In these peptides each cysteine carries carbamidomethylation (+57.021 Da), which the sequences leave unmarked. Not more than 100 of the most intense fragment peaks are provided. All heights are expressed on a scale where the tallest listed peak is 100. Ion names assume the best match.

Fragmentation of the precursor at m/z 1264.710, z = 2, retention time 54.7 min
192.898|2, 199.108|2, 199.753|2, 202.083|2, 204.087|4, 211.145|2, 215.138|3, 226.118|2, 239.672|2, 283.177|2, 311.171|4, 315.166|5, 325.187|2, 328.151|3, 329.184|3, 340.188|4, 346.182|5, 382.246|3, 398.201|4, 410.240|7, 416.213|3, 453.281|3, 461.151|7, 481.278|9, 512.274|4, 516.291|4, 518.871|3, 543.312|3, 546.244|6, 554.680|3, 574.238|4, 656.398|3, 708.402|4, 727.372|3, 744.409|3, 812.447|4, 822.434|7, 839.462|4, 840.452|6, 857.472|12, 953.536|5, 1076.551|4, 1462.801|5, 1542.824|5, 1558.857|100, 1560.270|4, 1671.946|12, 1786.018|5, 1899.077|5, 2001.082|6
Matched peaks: b2 at 202.083, internal-IP at 211.145, internal-IT at 215.138, internal-LTN-H2O at 311.171, b3 at 315.166, internal-LTN at 329.184, y3 at 346.182, b4-H2O at 398.201, b4 at 416.213, b5-NH3 at 512.274, y5 at 516.291, b8-H2O at 839.462, b8-NH3 at 840.452, b8 at 857.472, b9-NH3 at 953.536, y15 at 1558.857, y16 at 1671.946, y18 at 1899.077
Top hit: NSITLTNLIPGVEYVVSIVAVNGR, fairly confident, 90%
Share of listed intensity explained: 59%
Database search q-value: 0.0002
Neutral mass: 2527.405 Da
Residues whose order the peaks leave open: N1-S2, L5-T6, N7-L8, P10-V19, A20-V21, N22-R24

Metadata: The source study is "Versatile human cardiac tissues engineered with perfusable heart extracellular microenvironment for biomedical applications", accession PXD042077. The sample was taken from Sus scrofa domesticus. Experimental condition: material: decellularized heart extracellular matrix hydrogel. Protease: trypsin. Data were collected with HCD fragmentation on Q Exactive HF.